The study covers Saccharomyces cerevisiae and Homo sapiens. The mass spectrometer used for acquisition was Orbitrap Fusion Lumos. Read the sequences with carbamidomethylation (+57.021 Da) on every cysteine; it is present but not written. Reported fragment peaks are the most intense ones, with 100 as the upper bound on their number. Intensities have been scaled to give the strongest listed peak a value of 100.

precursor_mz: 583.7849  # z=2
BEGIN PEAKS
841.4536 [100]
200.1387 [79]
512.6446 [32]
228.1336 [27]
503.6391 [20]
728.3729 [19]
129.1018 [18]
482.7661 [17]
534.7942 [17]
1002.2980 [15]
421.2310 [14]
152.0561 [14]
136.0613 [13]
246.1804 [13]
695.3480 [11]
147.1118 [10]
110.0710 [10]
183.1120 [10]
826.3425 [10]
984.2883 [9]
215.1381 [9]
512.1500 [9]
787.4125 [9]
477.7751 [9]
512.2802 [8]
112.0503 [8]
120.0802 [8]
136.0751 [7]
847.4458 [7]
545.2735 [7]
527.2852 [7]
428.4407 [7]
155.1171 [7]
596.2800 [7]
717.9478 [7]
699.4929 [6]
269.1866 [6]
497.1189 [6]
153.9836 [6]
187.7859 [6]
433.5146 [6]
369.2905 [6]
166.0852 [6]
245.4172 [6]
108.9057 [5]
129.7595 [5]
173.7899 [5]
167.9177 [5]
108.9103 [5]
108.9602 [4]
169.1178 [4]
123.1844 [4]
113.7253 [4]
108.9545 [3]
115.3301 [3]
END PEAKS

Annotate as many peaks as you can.
  147.1118 y(1)
  246.1804 y(2)
  512.2802 y(4)
  826.3425 y(6)
  228.1336 b(2)
  129.1018 y(1)-H2O
  728.3729 y(6)-H3PO4
  841.4536 y(7)-H3PO4
  421.2310 y(7)-H3PO4²⁺
  477.7751 y(8)-H3PO4²⁺
  200.1387 a(2)
  534.7942 precursor-H3PO4²⁺
  110.0710 imm. H
  120.0802 imm. F

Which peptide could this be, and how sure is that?
NILS(ph)FHEVK
P(correct): 99%

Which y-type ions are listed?
y1, y2, y4 and y6.

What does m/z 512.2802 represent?
m/z: 512.2802 | Ion: y(4) | Description: the last 4 residues (HEVK), charge 1+